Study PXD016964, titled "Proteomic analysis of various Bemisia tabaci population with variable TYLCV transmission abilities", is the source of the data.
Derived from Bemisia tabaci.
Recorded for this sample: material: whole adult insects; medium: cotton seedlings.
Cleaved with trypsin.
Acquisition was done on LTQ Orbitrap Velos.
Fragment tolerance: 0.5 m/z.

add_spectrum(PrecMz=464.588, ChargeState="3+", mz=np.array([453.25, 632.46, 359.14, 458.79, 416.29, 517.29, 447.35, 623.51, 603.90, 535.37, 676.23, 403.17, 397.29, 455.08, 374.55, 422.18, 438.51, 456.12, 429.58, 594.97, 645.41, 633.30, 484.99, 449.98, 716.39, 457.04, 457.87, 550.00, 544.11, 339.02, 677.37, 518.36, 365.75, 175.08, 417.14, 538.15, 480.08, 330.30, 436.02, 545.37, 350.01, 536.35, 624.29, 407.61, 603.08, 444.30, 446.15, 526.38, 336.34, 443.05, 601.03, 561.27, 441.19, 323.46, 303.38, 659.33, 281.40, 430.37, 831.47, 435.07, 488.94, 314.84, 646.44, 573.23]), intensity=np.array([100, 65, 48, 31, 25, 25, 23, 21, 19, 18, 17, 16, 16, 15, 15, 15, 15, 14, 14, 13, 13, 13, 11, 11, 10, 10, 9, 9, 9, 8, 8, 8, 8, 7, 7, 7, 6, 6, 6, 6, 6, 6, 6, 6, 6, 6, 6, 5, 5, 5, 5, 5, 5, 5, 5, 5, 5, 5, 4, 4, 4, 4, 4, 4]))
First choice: KGHTHDAQTIKR (prob. 0.99)
Theoretical neutral mass: 1390.7429 Da
Backbone bonds with an ion: 11 of 11
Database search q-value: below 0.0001
From protein: Uncharacterized protein (BEMITA_LOCUS8812, A0A9P0AG63)
Order not fixed by the main ion series: none
Fragment annotation: 175.08 (y1+), 416.29 (y3+), 517.29 (y4+), 645.41 (y5+), 716.39 (y6+), 359.14 (y6++), 831.47 (y7+), 484.99 (y8++), 535.37 (y9++), 603.90 (y10++), 403.17 (y10+++), 632.46 (y11++), 422.18 (y11+++), 561.27 (b5+), 676.23 (b6+), 339.02 (b6++), 374.55 (b7++), 438.51 (b8++), 545.37 (b10++), 458.79 (precursor-H2O+++), 417.14 (y3+ isotope), 518.36 (y4+ isotope), 646.44 (y5+ isotope), 677.37 (b6+ isotope)